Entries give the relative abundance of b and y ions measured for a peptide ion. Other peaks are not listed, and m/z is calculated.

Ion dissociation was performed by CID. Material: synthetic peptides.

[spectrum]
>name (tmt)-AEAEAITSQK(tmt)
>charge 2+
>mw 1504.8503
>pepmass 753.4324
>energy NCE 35
m/z  Int.  Ion
1205.657  24.0  y9
1130.589  11.0  b9
1076.615  47.0  y8
1005.578  31.0  y7
1002.531  8.0  b8
915.498  26.0  b7
876.535  68.0  y6
814.451  66.0  b6
805.498  41.0  y5
701.367  85.0  b5
692.414  100.0  y4
630.330  77.0  b4
603.332  3.0  y9++
591.366  48.0  y3
538.811  1.0  y8++
504.334  19.0  y2
503.293  2.0  y7++
501.287  25.0  b3
430.250  51.0  b2
403.253  2.0  y5++
376.276  28.0  y1
301.207  19.0  b1

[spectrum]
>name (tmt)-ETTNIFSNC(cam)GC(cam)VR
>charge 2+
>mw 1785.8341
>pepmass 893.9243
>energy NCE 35
m/z  Int.  Ion
1612.730  13.0  b12
1513.661  11.0  b11
1428.636  56.0  y12
1353.631  6.0  b10
1327.588  32.0  y11
1296.609  8.0  b9
1226.541  31.0  y10
1136.578  19.0  b8
1112.498  31.0  y9
1022.536  20.0  b7
999.414  100.0  y8
935.504  54.0  b6
852.345  55.0  y7
788.435  84.0  b5
765.313  17.0  y6
714.822  1.0  y12++
675.351  91.0  b4
651.270  15.0  y5
613.774  3.0  y10++
561.308  20.0  b3
500.210  2.0  y8++
491.239  11.0  y4
460.260  20.0  b2
434.218  3.0  y3
359.213  38.0  b1
274.187  1.0  y2

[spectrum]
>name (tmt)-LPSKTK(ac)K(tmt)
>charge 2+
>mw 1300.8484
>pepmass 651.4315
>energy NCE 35
m/z  Int.  Ion
959.609  10.0  y6
926.587  100.0  b6
775.524  1.0  y4
756.482  34.0  b5
647.429  1.0  y3
546.381  80.0  y2
376.276  80.0  y1
343.254  75.0  b1

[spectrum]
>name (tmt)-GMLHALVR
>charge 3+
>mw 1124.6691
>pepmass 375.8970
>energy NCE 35
m/z  Int.  Ion
668.375  1.0  b4
595.367  5.0  y5
531.316  72.0  b3
476.286  3.0  b7++
458.309  100.0  y4
426.752  6.0  b6++
418.232  9.0  b2
387.271  30.0  y3
334.691  74.0  b4++
298.187  25.0  y5++
274.187  7.0  y2
229.658  2.0  y4++
175.119  6.0  y1

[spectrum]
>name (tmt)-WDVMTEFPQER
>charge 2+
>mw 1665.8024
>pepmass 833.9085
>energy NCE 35
m/z  Int.  Ion
1492.698  17.0  b10
1363.655  3.0  b9
1251.567  34.0  y10
1235.597  2.0  b8
1138.544  52.0  b7
1136.541  88.0  y9
1037.472  34.0  y8
991.476  74.0  b6
906.432  26.0  y7
862.433  21.0  b5
805.384  22.0  y6
761.385  27.0  b4
676.341  86.0  y5
630.345  31.0  b3
531.276  100.0  b2
529.273  21.0  y4
453.719  1.0  y7++
416.250  17.0  b1
304.162  2.0  y2

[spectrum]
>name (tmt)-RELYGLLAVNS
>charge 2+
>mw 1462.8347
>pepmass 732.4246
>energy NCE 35
m/z  Int.  Ion
1244.756  10.0  b9
1145.688  18.0  b8
1074.651  11.0  b7
961.567  10.0  b6
949.535  1.0  y9
848.483  3.0  b5
791.461  5.0  b4
679.903  96.0  b10++
673.388  2.0  y7
628.398  4.0  b3
622.882  65.0  b9++
616.366  2.0  y6
573.348  100.0  b8++
537.829  36.0  b7++
515.314  3.0  b2
503.282  2.0  y5
481.287  11.0  b6++
424.745  2.0  b5++
386.271  3.0  b1